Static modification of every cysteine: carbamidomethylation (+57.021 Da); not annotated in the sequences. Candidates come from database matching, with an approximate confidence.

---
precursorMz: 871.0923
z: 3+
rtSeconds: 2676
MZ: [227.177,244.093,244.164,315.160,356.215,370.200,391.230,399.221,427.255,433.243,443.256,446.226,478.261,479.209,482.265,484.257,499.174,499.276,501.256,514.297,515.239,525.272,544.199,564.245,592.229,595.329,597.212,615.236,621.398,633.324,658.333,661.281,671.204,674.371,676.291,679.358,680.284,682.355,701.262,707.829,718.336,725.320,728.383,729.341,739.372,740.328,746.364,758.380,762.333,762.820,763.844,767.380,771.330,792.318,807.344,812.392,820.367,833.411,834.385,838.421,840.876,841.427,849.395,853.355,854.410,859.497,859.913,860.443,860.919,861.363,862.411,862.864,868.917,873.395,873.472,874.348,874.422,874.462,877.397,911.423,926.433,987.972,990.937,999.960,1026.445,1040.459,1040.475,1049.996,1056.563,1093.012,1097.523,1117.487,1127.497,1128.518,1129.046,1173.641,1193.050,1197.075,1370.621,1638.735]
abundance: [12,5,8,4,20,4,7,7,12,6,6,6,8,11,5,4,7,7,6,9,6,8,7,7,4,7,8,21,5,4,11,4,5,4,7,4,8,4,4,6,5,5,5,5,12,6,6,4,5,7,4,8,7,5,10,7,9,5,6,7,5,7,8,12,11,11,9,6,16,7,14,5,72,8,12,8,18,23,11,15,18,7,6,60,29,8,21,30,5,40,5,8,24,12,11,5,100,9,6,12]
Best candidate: IIEASVFVNPYTELDEEEEKEK
How sure: 0.90
PTMs: none; Molecular formula: C116H179N25O43; Monoisotopic mass: 2610.2589 Da; Precursor error: -1.4 ppm; Bond coverage: 8 of 21; Neutral mass: 2610.255 Da; Residues the ladder does not order: P10-K22
Peak assignments: 227.177 b2 | 356.215 b3 | 427.255 b4 | 433.243 SVFV internal | 514.297 b5 | 762.333 y12-H2O++ | 762.820 y12-NH3++ | 859.497 b8 | 926.433 y15++ | 999.960 y16++ | 1040.475 y17-H2O++ | 1093.012 y18++ | 1128.518 y19++ | 1193.050 y20++ | 1638.735 y13

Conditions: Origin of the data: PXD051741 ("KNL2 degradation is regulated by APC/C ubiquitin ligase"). Taxon: Arabidopsis thaliana. Sample conditions: extract: IgG bead affinity purification, in-gel tryptic digest. The protease used was trypsin. Spectra were acquired on maXis.